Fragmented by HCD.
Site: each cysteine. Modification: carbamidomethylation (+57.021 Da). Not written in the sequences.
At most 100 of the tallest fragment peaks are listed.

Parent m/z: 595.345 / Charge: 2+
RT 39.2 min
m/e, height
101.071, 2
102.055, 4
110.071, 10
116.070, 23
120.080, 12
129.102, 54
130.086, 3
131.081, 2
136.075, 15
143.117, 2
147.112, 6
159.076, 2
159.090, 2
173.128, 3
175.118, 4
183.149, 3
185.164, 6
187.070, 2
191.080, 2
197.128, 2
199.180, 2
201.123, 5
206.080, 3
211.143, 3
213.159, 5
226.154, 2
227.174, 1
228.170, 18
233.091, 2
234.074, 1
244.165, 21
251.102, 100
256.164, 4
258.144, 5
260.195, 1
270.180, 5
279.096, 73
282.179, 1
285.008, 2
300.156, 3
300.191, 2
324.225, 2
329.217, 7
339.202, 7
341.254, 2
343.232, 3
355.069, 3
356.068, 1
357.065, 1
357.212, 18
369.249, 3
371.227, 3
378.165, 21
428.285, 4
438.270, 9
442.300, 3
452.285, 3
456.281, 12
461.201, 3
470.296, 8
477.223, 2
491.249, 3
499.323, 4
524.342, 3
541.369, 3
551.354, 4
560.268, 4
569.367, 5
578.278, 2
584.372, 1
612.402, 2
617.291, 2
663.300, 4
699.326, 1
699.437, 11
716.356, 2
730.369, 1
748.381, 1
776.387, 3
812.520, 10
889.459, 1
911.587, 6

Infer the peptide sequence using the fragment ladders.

The precursor is at m/z 595.345, its charge is 2+, and its neutral mass is 1188.675 Da.

The y ions, taken from the C-terminus, build up from water plus a proton (19.018):
y1 116.070: +97.052 = P
y2 244.165: +128.095 = K
y3 343.232: +99.067 = V
y4 442.300: +99.068 = V
y5 499.323: +57.023 = G
y6 612.402: +113.079 = L/I
y7 699.437: +87.035 = S
y8 812.520: +113.083 = L/I
y9 911.587: +99.067 = V
Final y -> MH+: 278.10 = a gap (could be D + Y, or F + M, or M + M(+15.99), in either order)

b ions: N-terminus first, starting mass one proton (1.007):
b2 279.096: +278.089 = a gap (could be D + Y, or M + M(+15.99), in either order)
b3 378.165: +99.069 = V
b4 491.249: +113.084 = L/I
b5 578.278: +87.029 = S
b7 748.381: +170.103 = a gap (could be A + V, or G + L/I, in either order)

Sequence with mass gaps: [278.089 Da]VLSLGVVKP. Read L as L or I.

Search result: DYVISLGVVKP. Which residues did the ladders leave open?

The gap of 278.089 is DY, calculated 278.090.
Whole peptide: calculated 1188.675 Da, measured 1188.675.

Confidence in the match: 99%
Peak labels: y1 116.070; imm(Y) 136.075; IS-CO internal 173.128; VI-CO internal 185.164; IS internal 201.123; VI internal 213.159; y2-H2O 226.154; VK internal 228.170; y2 244.165; a2 251.102; GVV internal 256.164; SLG internal 258.144; LGV internal 270.180; b2 279.096; VIS-H2O internal 282.179; VIS internal 300.191; y3 343.232; SLGV internal 357.212; LGVV internal 369.249; ISLG internal 371.227; b3 378.165; y4 442.300; b4 491.249; y5 499.323; b5-H2O 560.268; b5 578.278; y6 612.402; y7 699.437; b7-H2O 730.369; b7 748.381; y8 812.520; y9 911.587